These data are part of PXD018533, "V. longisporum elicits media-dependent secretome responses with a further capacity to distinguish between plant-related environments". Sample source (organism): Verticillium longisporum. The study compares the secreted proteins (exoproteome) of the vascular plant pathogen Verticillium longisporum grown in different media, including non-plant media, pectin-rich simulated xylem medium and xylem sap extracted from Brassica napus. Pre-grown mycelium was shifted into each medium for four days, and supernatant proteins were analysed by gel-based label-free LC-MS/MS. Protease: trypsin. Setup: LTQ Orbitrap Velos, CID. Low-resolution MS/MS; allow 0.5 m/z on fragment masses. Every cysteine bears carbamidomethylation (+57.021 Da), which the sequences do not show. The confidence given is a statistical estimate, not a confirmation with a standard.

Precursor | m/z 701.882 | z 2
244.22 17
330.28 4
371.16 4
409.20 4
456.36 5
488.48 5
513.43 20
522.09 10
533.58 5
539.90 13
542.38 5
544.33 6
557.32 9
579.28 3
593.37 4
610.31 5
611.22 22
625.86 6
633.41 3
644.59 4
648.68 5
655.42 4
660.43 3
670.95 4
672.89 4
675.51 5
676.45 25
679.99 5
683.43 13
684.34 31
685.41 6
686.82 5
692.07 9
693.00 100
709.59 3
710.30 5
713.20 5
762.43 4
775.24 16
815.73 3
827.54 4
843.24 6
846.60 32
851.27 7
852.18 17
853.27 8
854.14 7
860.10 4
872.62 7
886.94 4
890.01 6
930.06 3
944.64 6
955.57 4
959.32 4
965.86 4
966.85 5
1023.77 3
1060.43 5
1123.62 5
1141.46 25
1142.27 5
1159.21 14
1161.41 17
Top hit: QLTTLAVYGPDPK, high, 99%
Monoisotopic mass: 1401.7504 Da; Explained intensity: 52%; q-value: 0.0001; Measured neutral mass: 1401.749 Da
Fragment matches:
244.22 17 y2
330.28 4 none
371.16 4 none
409.20 4 none
456.36 5 y4
488.48 5 none
513.43 20 y5
522.09 10 none
533.58 5 none
539.90 13 none
542.38 5 none
544.33 6 none
557.32 9 b5
579.28 3 none
593.37 4 none
610.31 5 b6-H2O
611.22 22 b6-NH3
625.86 6 none
633.41 3 none
644.59 4 none
648.68 5 none
655.42 4 none
660.43 3 none
670.95 4 none
672.89 4 none
675.51 5 none
676.45 25 y6
679.99 5 none
683.43 13 none
684.34 31 none
685.41 6 none
686.82 5 none
692.07 9 none
693.00 100 precursor-H2O²⁺
709.59 3 none
710.30 5 b7-NH3
713.20 5 none
762.43 4 none
775.24 16 y7
815.73 3 none
827.54 4 none
843.24 6 none
846.60 32 y8
851.27 7 none
852.18 17 none
853.27 8 none
854.14 7 none
860.10 4 none
872.62 7 b8-H2O
886.94 4 none
890.01 6 none
930.06 3 none
944.64 6 none
955.57 4 none
959.32 4 none
965.86 4 none
966.85 5 none
1023.77 3 none
1060.43 5 y10
1123.62 5 none
1141.46 25 b11-H2O
1142.27 5 b11-H2O+i
1159.21 14 none
1161.41 17 y11